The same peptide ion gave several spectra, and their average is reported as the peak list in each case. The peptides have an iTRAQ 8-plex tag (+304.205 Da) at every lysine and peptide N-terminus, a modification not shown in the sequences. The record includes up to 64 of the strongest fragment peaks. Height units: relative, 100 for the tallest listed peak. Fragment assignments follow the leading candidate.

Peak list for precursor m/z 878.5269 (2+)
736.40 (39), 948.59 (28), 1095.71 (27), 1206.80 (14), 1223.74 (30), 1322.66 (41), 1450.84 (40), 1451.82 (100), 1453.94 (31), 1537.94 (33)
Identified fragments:
736.40	y4+
948.59	y6+
1095.71	y7+
1206.80	y8-NH3+
1223.74	y8+
1322.66	y9+
Putative peptide: EVQFVIVGEK
Confidence in the match: 99%
Molecular formula: C67[13C]14H134N18[15N]2O22
Theoretical neutral mass: 1755.0392 Da
Cleavages seen: 5 of 9
From protein: ATP synthase subunit gamma, mitochondrial (ATPC, Q96250)
Residues the ladder does not order: V5-I6, V7-K10

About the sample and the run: The material is from Arabidopsis thaliana. Fragmentation was carried out by CID. Fragment masses are of low resolution, good to about 0.5 m/z.